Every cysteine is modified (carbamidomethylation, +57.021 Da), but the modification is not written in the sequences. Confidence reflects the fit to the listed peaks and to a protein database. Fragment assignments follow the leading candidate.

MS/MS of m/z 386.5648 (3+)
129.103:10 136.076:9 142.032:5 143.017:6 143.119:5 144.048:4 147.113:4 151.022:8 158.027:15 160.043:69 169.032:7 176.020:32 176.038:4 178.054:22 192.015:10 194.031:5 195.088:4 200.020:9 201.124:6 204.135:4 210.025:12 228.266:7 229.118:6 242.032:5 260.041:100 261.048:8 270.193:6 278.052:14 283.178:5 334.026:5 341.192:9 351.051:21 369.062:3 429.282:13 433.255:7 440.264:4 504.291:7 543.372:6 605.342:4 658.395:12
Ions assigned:
147.11: y1
204.14: y2
341.19: y3
440.26: y4
270.19: b2
433.26: b3
504.29: b4
605.34: b5
129.10: y1-H2O
136.08: immonium Y
Assignment: RIYATLVHGK [toss-up, 45%]; else RIYATIVHGK [toss-up, 45%]
Measured neutral mass: 1156.673 Da

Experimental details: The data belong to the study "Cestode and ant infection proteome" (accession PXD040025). The sample was prepared from Temnothorax nylanderi. The study asks how the cestode Anomotaenia brevis changes its ant intermediate host Temnothorax nylanderi, which lives longer and changes behaviour and colour when infected. Haemolymph proteomes of infected ants and uninfected ants were compared to find parasite-secreted proteins and shifts in host proteins. Cleaved with trypsin. Precursors were fragmented using HCD; instrument: Q Exactive HF.